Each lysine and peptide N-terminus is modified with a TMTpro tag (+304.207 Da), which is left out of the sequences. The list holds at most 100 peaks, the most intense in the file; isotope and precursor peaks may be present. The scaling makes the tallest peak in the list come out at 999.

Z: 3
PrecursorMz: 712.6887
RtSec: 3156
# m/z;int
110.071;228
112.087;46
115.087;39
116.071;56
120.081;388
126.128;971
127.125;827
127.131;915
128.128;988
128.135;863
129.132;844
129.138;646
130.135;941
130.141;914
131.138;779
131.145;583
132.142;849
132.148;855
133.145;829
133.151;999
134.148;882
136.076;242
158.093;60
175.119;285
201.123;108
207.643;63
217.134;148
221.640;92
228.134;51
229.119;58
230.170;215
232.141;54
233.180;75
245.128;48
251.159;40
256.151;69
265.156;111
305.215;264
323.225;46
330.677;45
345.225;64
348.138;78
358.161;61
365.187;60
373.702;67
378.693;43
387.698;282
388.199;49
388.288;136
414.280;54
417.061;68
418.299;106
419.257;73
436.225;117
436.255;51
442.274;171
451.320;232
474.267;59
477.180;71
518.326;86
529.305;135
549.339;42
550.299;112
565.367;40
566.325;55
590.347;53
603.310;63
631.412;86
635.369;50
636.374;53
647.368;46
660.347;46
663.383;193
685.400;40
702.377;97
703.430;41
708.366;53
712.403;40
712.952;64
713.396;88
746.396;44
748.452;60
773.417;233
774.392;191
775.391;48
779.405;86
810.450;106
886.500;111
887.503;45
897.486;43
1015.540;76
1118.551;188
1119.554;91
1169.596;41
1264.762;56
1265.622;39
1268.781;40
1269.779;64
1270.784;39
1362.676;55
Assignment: HSMNPFCEIAVEEAVR
Posterior probability: 99%
Molecular formula: C86[13C]7H147N23[15N]2O28S2
Intensity explained: 84%
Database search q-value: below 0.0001
From protein: Electron transfer flavoprotein subunit beta (ETFB, P38117)
Location: 36-51
Residues the ladder does not order: A14-V15
What each peak is: 110.071 Imm-H, 112.087 Imm-R-17, 120.081 Imm-F, 126.128 reporter ion, 127.125 reporter ion, 127.131 reporter ion, 128.128 reporter ion, 128.135 reporter ion, 129.132 reporter ion, 129.138 reporter ion, 130.135 reporter ion, 130.141 reporter ion, 131.138 reporter ion, 131.145 reporter ion, 132.142 reporter ion, 132.148 reporter ion, 133.145 reporter ion, 133.151 reporter ion, 134.148 reporter ion, 158.093 y1-17, 175.119 y1, 201.123 int VE-28, 217.134 int PF-28, 221.640 b1^2+, 229.119 int VE, 245.128 int PF, 256.151 b2-18^2+, 265.156 b2^2+, 305.215 whole tag, 330.677 b3^2+, 345.225 y3, 348.138 int PFC, 358.161 int VEE, 378.693 b4-18^2+, 387.698 b4^2+, 388.199 b4^2+ isotope, 414.280 a1, 436.225 b5^2+, 442.274 b1, 474.267 y4, 477.180 int PFCE, 529.305 b2, 603.310 y5, 660.347 b3, 702.377 y6, 746.396 a4, 773.417 y7, 774.392 b4, 775.391 b4 isotope, 886.500 y8, 887.503 y8 isotope, 1015.540 y9, 1118.551 y10, 1119.554 y10 isotope, 1265.622 y11, 1362.676 y12

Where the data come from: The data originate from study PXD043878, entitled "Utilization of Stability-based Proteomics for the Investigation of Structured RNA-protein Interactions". Material from Homo sapiens was analysed. Sample conditions: strain: LNCaP; material: nuclear lysate. Protease used: trypsin. Data were collected with HCD fragmentation on Orbitrap Exploris 480.